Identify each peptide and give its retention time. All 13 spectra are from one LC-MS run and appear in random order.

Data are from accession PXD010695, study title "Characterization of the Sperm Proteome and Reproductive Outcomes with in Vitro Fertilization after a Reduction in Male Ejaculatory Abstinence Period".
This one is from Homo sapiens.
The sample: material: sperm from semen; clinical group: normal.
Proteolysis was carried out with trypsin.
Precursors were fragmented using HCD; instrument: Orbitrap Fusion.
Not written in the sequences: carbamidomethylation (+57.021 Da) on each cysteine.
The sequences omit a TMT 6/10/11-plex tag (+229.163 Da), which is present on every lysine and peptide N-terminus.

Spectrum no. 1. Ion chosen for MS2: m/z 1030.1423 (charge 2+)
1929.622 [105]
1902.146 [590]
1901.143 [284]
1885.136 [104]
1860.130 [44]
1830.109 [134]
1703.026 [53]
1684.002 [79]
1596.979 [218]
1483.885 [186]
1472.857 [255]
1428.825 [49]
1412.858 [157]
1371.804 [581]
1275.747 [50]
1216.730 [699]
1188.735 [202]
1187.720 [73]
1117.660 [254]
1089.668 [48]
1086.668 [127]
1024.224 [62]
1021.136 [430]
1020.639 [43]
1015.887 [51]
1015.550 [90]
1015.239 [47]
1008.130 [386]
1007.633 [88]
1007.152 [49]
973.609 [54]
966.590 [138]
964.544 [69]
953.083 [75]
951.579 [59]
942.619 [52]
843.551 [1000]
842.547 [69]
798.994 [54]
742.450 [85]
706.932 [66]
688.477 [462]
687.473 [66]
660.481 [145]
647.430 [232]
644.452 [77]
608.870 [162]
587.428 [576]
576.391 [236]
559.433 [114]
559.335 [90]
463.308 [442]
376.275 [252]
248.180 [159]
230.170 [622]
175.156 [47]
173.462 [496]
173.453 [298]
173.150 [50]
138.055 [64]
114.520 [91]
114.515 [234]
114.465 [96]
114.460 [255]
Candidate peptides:
1) KTPSTGSVPVALSK 0.99
Fragment ions:
376.275: y1
463.308: y2
576.391: y3
647.430: y4
843.551: y6
942.619: y7
1086.668: y9
1187.720: y10
1371.804: y12
1472.857: y13
587.428: b1
688.477: b2
973.609: b5
1117.660: b7
559.335: b7^2+
1216.730: b8
608.870: b8^2+
1412.858: b10
706.932: b10^2+
1483.885: b11
742.450: b11^2+
1596.979: b12
798.994: b12^2+
1684.002: b13
559.433: a1
660.481: a2
1089.668: a7
1188.735: a8
1021.136: precursor-H2O^2+
230.170: tag ion
Elution time: 20.2 minutes

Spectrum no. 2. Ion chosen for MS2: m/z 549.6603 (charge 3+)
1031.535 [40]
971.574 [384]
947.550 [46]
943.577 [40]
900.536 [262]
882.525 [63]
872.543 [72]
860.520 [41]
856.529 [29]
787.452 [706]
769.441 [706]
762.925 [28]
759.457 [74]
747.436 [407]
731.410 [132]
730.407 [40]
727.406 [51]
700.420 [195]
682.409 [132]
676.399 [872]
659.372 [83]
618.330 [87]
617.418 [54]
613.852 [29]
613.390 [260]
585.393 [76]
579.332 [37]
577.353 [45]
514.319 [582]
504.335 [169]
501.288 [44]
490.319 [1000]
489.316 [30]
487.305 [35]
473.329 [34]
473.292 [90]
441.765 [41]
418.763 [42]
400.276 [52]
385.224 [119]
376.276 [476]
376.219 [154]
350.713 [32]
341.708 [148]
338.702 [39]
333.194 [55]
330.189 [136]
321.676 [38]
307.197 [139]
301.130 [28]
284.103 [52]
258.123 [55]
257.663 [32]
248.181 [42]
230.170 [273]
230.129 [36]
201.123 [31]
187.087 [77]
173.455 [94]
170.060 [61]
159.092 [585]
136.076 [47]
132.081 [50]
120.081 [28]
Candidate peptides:
1) GLNVSSLAWNK 0.99
Fragment ions:
376.276: y1
490.319: y2
676.399: y3
338.702: y3^2+
747.436: y4
860.520: y5
947.550: y6
400.276: b2
514.319: b3
613.390: b4
700.420: b5
787.452: b6
900.536: b7
971.574: b8
473.292: y2-NH3
659.372: y3-NH3
330.189: y3-NH3^2+
730.407: y4-NH3
682.409: b5-H2O
769.441: b6-H2O
882.525: b7-H2O
585.393: a4
759.457: a6
872.543: a7
943.577: a8
201.123: internal SL
230.129: internal AW-CO
258.123: internal AW
301.130: internal WN
159.092: Imm-W
230.170: tag ion
Elution time: 28.8 minutes

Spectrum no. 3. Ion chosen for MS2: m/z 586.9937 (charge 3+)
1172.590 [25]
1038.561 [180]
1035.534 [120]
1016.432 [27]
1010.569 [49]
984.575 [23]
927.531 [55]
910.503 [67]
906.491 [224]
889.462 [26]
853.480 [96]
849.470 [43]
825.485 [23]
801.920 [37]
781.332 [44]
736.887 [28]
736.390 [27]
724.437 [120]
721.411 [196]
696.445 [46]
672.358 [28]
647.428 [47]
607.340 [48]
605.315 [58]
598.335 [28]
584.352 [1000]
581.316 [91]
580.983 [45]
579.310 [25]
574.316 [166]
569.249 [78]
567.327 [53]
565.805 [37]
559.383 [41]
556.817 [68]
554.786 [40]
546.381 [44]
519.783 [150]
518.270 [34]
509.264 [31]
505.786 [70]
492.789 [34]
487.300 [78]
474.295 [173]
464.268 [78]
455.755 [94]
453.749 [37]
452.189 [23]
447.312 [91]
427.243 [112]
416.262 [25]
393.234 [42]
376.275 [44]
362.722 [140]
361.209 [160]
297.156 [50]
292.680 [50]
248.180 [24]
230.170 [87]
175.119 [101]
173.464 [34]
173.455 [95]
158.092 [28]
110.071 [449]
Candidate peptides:
1) MLLHEGQHPAQLR 0.99
Fragment ions:
175.119: y1
416.262: y3
487.300: y4
584.352: y5
292.680: y5^2+
721.411: y6
849.470: y7
906.491: y8
453.749: y8^2+
1035.534: y9
518.270: y9^2+
1172.590: y10
361.209: b1
474.295: b2
724.437: b4
362.722: b4^2+
853.480: b5
427.243: b5^2+
910.503: b6
455.755: b6^2+
1038.561: b7
519.783: b7^2+
672.358: b10^2+
736.390: b11^2+
158.092: y1-NH3
567.327: y5-NH3
889.462: y8-NH3
509.264: y9-H2O^2+
579.310: b8-H2O^2+
559.383: a3
696.445: a4
825.485: a5
1010.569: a7
581.316: precursor-NH3^3+
297.156: internal PAQ
452.189: internal HEGQ
110.071: Imm-H
230.170: tag ion
736.887: b11^2+ 13C
Elution time: 16.3 minutes

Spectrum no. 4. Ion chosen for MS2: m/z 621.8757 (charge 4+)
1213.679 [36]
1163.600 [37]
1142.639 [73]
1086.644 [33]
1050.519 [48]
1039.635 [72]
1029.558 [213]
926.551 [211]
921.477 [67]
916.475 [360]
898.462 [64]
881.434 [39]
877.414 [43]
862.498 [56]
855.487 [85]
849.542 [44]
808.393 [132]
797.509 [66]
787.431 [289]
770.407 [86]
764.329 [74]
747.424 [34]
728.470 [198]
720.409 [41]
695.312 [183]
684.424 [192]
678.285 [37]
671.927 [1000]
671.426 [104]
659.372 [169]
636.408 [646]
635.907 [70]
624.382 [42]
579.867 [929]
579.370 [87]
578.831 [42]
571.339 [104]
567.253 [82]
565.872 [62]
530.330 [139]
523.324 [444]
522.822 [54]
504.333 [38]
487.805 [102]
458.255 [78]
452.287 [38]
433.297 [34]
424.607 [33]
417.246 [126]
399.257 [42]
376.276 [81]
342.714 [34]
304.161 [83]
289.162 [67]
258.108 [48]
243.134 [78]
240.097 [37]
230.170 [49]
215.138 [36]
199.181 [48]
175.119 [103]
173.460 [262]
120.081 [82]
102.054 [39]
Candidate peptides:
1) KTSQAALLALLEQELIER 0.99
Fragment ions:
175.119: y1
304.161: y2
417.246: y3
530.330: y4
659.372: y5
787.431: y6
916.475: y7
1029.558: y8
1142.639: y9
1213.679: y10
855.487: y15^2+
452.287: b4^2+
487.805: b5^2+
523.324: b6^2+
579.867: b7^2+
636.408: b8^2+
671.927: b9^2+
728.470: b10^2+
770.407: y6-NH3
898.462: y7-H2O
215.138: internal LE-CO
240.097: internal EQ-H2O
243.134: internal LE
258.108: internal EQ
102.054: Imm-E
230.170: tag ion
Elution time: 35.2 minutes

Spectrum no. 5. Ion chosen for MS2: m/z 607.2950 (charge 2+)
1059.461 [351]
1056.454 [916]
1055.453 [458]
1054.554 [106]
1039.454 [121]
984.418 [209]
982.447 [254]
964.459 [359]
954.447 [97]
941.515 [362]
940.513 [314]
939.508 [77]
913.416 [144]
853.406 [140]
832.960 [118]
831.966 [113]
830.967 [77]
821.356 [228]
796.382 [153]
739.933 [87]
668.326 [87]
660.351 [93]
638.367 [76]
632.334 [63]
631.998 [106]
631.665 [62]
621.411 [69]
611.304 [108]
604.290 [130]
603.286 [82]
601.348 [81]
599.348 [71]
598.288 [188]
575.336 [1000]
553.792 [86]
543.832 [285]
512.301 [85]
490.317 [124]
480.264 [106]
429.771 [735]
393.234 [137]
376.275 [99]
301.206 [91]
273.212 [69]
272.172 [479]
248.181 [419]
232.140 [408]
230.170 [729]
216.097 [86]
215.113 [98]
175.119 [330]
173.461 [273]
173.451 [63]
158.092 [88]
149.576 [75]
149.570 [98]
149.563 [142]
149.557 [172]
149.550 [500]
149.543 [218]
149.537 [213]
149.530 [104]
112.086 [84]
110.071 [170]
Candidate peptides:
1) YSMGQGEGR 0.99
Fragment ions:
175.119: y1
232.140: y2
603.286: y6
821.356: y8
393.234: b1
480.264: b2
611.304: b3
668.326: b4
796.382: b5
853.406: b6
982.447: b7
158.092: y1-NH3
215.113: y2-NH3
954.447: a7
598.288: precursor-H2O^2+
112.086: Imm-R-NH3
230.170: tag ion
Elution time: 14.0 minutes

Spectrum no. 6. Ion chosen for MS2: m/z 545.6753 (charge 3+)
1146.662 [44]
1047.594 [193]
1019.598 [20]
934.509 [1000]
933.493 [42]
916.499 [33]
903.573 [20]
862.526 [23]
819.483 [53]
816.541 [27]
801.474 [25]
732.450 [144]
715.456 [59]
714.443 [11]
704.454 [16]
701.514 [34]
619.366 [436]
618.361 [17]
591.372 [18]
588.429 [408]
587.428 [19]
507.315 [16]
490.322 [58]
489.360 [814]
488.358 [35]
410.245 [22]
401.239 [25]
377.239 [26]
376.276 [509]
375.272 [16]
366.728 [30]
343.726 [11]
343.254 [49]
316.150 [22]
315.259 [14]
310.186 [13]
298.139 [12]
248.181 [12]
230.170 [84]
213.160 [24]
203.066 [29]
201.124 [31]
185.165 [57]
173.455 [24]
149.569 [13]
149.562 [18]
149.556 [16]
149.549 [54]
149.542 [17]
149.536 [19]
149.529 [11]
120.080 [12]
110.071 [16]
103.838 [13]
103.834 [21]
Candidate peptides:
1) LFEISDIVIK 0.99
Fragment ions:
376.276: y1
489.360: y2
588.429: y3
701.514: y4
816.541: y5
903.573: y6
343.254: b1
490.322: b2
619.366: b3
732.450: b4
819.483: b5
934.509: b6
1047.594: b7
1146.662: b8
714.443: b4-H2O
801.474: b5-H2O
916.499: b6-H2O
315.259: a1
591.372: a3
704.454: a4
1019.598: a7
185.165: internal IV-CO
201.124: internal IS
203.066: internal SD
213.160: internal IV
298.139: internal ISD-H2O
316.150: internal ISD
120.080: Imm-F
230.170: tag ion
Elution time: 34.9 minutes

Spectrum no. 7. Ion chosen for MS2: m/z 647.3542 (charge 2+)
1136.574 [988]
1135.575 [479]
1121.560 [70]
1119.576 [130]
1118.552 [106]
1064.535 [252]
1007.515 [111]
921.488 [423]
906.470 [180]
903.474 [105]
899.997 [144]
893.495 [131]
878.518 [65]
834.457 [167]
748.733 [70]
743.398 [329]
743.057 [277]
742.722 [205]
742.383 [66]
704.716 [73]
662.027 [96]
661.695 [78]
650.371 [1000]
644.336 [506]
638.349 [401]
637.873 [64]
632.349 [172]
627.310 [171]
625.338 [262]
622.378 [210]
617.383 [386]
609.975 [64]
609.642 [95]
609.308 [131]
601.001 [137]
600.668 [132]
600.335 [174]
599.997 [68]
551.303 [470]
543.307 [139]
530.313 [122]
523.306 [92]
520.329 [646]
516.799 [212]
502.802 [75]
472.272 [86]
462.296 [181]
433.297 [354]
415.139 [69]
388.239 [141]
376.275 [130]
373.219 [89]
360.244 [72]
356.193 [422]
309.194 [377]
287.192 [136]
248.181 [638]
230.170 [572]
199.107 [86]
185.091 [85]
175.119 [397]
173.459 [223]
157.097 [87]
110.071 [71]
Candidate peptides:
1) GTYVPSSPTR 0.99
Fragment ions:
175.119: y1
373.219: y3
644.336: y6
743.398: y7
906.470: y8
1007.515: y9
287.192: b1
388.239: b2
551.303: b3
650.371: b4
834.457: b6
921.488: b7
356.193: y3-NH3
627.310: y6-NH3
903.474: b7-H2O
360.244: a2
523.306: a3
622.378: a4
893.495: a7
638.349: precursor-H2O^2+
230.170: tag ion
Elution time: 15.3 minutes

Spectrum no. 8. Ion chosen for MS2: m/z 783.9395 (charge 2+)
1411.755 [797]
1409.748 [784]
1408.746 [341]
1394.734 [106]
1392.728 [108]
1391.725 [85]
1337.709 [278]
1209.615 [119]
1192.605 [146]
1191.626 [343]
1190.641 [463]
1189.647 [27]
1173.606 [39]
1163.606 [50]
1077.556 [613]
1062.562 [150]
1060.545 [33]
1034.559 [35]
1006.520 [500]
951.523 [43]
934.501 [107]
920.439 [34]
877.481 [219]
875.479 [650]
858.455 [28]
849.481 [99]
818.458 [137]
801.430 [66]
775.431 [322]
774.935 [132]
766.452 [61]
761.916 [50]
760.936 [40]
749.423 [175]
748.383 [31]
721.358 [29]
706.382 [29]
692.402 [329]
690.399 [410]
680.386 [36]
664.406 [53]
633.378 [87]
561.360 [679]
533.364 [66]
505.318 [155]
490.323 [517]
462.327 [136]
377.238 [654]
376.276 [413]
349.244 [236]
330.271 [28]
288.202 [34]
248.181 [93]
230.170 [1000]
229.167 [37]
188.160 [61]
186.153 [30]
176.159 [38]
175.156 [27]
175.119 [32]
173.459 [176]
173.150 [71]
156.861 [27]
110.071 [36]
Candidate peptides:
1) FLAMGQGQEK 0.99
Fragment ions:
376.276: y1
505.318: y2
633.378: y3
690.399: y4
818.458: y5
875.479: y6
1006.520: y7
1077.556: y8
1190.641: y9
377.238: b1
490.323: b2
561.360: b3
692.402: b4
749.423: b5
877.481: b6
934.501: b7
1062.562: b8
801.430: y5-NH3
858.455: y6-NH3
349.244: a1
462.327: a2
533.364: a3
664.406: a4
849.481: a6
1034.559: a8
774.935: precursor-H2O^2+
775.431: precursor-NH3^2+
230.170: tag ion
Elution time: 24.8 minutes

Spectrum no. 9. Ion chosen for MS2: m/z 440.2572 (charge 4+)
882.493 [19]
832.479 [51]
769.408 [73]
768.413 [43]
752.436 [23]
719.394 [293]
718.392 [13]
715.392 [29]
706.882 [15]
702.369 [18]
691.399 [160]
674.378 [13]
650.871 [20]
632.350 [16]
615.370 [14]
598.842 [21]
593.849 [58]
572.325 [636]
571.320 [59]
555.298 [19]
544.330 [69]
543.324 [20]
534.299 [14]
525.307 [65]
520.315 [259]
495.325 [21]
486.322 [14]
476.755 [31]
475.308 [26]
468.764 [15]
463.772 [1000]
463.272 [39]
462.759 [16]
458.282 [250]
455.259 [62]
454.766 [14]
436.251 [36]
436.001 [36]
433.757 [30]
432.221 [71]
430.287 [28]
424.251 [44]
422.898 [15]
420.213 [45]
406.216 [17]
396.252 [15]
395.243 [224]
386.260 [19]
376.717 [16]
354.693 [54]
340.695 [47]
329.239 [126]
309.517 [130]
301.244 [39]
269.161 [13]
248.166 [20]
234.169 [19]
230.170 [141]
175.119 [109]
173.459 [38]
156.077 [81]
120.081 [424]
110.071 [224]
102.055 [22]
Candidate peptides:
1) VENFIHKQER 0.99
Fragment ions:
175.119: y1
432.221: y3
395.243: y4^2+
463.772: y5^2+
309.517: y5^3+
520.315: y6^2+
593.849: y7^2+
650.871: y8^2+
715.392: y9^2+
329.239: b1
458.282: b2
572.325: b3
719.394: b4
832.479: b5
454.766: y5-H2O^2+
455.259: y5-NH3^2+
706.882: y9-NH3^2+
555.298: b3-NH3
702.369: b4-NH3
476.755: b6-NH3^2+
301.244: a1
430.287: a2
544.330: a3
691.399: a4
436.001: precursor-NH3^4+
486.322: internal KQ
495.325: internal HK
615.370: internal KQE
102.055: Imm-E
110.071: Imm-H
120.081: Imm-F
230.170: tag ion
436.251: precursor-NH3^4+ 13C
Elution time: 19.1 minutes

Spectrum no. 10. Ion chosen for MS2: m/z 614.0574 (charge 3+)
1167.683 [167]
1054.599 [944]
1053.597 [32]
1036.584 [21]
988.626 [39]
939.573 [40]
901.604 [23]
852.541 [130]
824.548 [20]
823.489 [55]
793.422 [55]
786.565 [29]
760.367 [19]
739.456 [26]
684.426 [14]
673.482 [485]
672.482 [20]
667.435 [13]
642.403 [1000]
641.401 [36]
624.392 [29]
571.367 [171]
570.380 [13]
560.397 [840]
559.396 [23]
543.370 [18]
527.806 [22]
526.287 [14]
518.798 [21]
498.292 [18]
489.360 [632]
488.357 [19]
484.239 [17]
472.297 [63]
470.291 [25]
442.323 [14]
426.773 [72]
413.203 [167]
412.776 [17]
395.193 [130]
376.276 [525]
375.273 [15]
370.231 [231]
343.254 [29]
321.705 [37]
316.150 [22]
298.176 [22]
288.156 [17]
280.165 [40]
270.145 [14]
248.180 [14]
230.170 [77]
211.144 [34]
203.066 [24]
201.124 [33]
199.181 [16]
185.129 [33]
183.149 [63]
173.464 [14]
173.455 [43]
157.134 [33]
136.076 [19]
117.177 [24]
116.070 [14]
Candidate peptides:
1) LEVAPISDIIAIK 0.99
Fragment ions:
376.276: y1
489.360: y2
560.397: y3
673.482: y4
786.565: y5
988.626: y7
343.254: b1
472.297: b2
571.367: b3
642.403: b4
739.456: b5
852.541: b6
939.573: b7
1054.599: b8
1167.683: b9
624.392: b4-H2O
1036.584: b8-H2O
543.370: a3
824.548: a6
157.134: internal IA-CO
183.149: internal PI-CO
185.129: internal IA
201.124: internal IS
203.066: internal SD
211.144: internal PI
280.165: internal PIS-H2O
298.176: internal PIS
316.150: internal ISD
413.203: internal PISD
526.287: internal PISDI
230.170: tag ion
Elution time: 34.4 minutes

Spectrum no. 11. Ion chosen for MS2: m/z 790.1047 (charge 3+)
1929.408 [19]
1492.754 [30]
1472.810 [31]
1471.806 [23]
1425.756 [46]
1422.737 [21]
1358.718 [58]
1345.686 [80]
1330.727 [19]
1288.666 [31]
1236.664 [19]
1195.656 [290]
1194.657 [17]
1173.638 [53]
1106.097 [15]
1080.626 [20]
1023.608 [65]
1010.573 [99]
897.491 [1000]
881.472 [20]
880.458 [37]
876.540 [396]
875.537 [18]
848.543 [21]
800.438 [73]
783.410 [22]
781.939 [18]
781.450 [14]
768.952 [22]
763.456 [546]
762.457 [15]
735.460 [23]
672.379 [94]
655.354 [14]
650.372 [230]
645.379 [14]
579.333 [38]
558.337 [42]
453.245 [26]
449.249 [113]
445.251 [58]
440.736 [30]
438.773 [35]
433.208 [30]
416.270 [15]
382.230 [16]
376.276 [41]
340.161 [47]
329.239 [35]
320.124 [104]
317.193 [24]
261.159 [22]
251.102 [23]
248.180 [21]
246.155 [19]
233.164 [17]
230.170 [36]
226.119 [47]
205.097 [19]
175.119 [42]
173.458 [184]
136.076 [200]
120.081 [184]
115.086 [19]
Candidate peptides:
1) VSYALLFGDYLPQNIQAAR 0.99
Fragment ions:
175.119: y1
246.155: y2
317.193: y3
445.251: y4
558.337: y5
672.379: y6
800.438: y7
897.491: y8
449.249: y8^2+
1010.573: y9
1173.638: y10
1288.666: y11
1345.686: y12
1492.754: y13
329.239: b1
416.270: b2
579.333: b3
650.372: b4
763.456: b5
876.540: b6
1023.608: b7
1080.626: b8
1195.656: b9
1358.718: b10
1471.806: b11
655.354: y6-NH3
783.410: y7-NH3
880.458: y8-NH3
440.736: y8-NH3^2+
735.460: a5
848.543: a6
1330.727: a10
205.097: internal FG
226.119: internal PQ
233.164: internal LF-CO
251.102: internal SY
261.159: internal LF
320.124: internal FGD
340.161: internal PQN
433.208: internal LFGD
453.245: internal LPQN
120.081: Imm-F
136.076: Imm-Y
230.170: tag ion
1472.810: b11 13C
Elution time: 35.3 minutes

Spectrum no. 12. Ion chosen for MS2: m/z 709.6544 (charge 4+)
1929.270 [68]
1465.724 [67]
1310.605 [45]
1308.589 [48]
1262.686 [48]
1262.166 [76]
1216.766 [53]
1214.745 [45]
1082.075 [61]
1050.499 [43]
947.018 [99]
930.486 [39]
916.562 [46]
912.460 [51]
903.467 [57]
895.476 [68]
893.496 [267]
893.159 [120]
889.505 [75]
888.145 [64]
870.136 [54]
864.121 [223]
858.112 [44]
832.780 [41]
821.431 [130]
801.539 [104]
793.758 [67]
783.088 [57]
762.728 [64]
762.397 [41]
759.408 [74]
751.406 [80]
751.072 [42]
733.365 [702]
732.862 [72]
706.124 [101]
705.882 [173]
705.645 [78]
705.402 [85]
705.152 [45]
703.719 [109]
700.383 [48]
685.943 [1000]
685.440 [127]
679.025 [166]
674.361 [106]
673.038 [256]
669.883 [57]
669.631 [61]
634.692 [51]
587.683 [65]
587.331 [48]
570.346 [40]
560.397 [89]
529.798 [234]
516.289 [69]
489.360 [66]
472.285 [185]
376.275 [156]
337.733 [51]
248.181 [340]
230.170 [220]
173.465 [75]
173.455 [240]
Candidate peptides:
1) SKPGDDYEDPKDLQAIK 0.99
Fragment ions:
376.275: y1
489.360: y2
560.397: y3
801.539: y5
916.562: y6
685.943: y8^2+
889.505: y11^2+
947.018: y12^2+
337.733: b2^2+
472.285: b5^2+
529.798: b6^2+
1465.724: b9
733.365: b9^2+
679.025: b12^3+
759.408: b14^3+
783.088: b15^3+
705.152: precursor-H2O^4+
705.402: precursor-NH3^4+
570.346: internal DPK
230.170: tag ion
Elution time: 21.7 minutes

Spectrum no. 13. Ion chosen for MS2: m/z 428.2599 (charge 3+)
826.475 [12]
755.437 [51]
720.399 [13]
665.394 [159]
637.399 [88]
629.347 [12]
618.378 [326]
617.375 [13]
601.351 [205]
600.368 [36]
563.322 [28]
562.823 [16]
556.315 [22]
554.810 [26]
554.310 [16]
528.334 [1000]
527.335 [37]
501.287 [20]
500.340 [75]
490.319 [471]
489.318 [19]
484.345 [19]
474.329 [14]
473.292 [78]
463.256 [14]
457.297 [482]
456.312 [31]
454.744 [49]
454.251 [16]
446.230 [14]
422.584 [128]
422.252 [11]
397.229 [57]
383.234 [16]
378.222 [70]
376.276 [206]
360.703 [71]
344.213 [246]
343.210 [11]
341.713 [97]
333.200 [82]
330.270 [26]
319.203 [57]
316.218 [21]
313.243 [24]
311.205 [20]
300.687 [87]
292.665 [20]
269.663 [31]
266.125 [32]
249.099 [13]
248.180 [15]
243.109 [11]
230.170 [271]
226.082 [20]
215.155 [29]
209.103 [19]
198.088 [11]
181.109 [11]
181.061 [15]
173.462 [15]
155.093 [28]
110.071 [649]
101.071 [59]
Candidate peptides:
1) NIAHQNK 0.99
Fragment ions:
376.276: y1
490.319: y2
618.378: y3
755.437: y4
378.222: y4^2+
826.475: y5
344.213: b1
457.297: b2
528.334: b3
665.394: b4
333.200: b4^2+
397.229: b5^2+
454.251: b6^2+
473.292: y2-NH3
600.368: y3-H2O
601.351: y3-NH3
316.218: a1
500.340: a3
637.399: a4
422.252: precursor-H2O^3+
422.584: precursor-NH3^3+
181.109: internal AH-CO
209.103: internal AH
243.109: internal QN
266.125: internal HQ
101.071: Imm-Q
110.071: Imm-H
230.170: tag ion
Elution time: 9.9 minutes